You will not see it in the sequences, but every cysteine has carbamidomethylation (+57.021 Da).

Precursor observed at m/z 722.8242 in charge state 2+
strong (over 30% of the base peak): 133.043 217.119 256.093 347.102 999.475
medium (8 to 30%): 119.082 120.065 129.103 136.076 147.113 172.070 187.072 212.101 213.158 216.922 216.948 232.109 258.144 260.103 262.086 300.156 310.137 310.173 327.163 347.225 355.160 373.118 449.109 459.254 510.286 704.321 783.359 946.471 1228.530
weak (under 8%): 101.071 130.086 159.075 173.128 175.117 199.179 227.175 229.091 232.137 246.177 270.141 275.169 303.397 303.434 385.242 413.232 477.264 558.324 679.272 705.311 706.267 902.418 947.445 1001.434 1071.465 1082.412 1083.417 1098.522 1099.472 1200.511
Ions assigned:
120.065,y1
217.119,y2
902.418,y8
999.475,y9
1098.522,y10
187.072,b2
347.102,b3
1099.472,b10
1228.530,b11
159.075,a2
133.043,imm. C(cam)
Candidate: GECVPGDREVEPT
Reliability: very high
Mods: only the fixed ones
Chemical formula: C58H93N17O24S
Precursor mass error: +2.7 ppm
Bond coverage: 7 of 12
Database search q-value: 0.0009
Peptide ends: one end was not made by the enzyme
Residues whose order the peaks leave open: G1-E2, G6-V10

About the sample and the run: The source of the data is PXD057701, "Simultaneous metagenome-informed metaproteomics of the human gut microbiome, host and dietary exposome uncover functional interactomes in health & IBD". Organisms in this study: Homo sapiens and Mus musculus. Metagenome-informed metaproteomics of stool and mucosa was used to profile host, dietary and microbial proteins together in mice and humans under colonization, diet changes, antibiotic perturbation and inflammation. These runs are mouse stool samples taken at different days of an antibiotic (ampicillin) perturbation. The digest was prepared with trypsin. Fragmentation used: HCD.